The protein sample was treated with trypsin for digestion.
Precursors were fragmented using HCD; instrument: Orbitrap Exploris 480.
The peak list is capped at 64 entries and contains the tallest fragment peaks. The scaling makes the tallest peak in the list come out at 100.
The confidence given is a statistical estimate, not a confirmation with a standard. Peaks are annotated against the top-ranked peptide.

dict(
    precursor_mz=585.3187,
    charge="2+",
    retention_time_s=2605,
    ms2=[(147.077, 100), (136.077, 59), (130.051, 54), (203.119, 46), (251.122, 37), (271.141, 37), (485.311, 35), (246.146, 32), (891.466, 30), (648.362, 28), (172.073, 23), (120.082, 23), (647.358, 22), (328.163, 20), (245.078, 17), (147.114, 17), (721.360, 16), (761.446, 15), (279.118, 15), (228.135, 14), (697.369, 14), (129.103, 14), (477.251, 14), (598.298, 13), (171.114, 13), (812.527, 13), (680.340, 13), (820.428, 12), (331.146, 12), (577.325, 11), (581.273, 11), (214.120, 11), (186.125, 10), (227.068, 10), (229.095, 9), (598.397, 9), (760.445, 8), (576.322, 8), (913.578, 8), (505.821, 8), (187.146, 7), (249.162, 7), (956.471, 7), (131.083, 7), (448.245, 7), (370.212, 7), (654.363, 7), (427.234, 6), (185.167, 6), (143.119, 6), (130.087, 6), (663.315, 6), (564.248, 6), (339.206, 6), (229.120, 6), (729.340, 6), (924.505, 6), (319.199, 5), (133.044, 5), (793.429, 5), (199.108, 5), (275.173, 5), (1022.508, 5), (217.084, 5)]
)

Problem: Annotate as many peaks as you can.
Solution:
147.077 → y1
246.146 → y2
172.073 → b2
271.141 → b3
370.212 → b4
598.298 → b6
697.369 → b7
924.505 → b9
130.051 → y1-NH3
228.135 → y2-H2O
229.120 → y2-NH3
581.273 → b6-NH3
680.340 → b7-NH3
793.429 → b8-NH3
576.322 → precursor-H2O^2+
328.163 → internal VNN
427.234 → internal VVNN

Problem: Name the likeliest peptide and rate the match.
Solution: NGVVNNVLNVQ (99%)